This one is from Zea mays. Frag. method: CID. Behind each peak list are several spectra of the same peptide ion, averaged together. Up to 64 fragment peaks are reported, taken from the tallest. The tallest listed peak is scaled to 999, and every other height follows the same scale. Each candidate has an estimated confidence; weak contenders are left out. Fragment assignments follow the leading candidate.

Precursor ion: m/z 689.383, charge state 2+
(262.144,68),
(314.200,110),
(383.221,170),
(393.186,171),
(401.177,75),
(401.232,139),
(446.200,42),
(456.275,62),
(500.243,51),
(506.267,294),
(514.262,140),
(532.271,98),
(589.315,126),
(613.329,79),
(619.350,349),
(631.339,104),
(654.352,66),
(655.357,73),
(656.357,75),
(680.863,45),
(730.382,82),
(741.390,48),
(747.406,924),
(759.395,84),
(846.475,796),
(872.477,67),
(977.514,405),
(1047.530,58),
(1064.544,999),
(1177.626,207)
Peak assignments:
262.144 → y2
393.186 → y3
506.267 → y4
619.350 → y5
747.406 → y6
846.475 → y7
977.514 → y8
1064.544 → y9
1177.626 → y10
589.315 → y10^2
314.200 → b3
401.232 → b4
532.271 → b5
631.339 → b6
759.395 → b7
872.477 → b8
730.382 → y6-NH3
383.221 → b4-H2O
514.262 → b5-H2O
613.329 → b6-H2O
741.390 → b7-H2O
680.863 → prec-NH3^2
446.200 → internal-SMVQ
Assignment: SLISMVQIIMSR
Assignment confidence: almost certain
PTMs: none
Calculated monoisotopic mass: 1376.7520 Da
Share of listed intensity explained: 92%
Bond coverage: 9 of 11
Order not fixed by the main ion series: S1-L2, S11-R12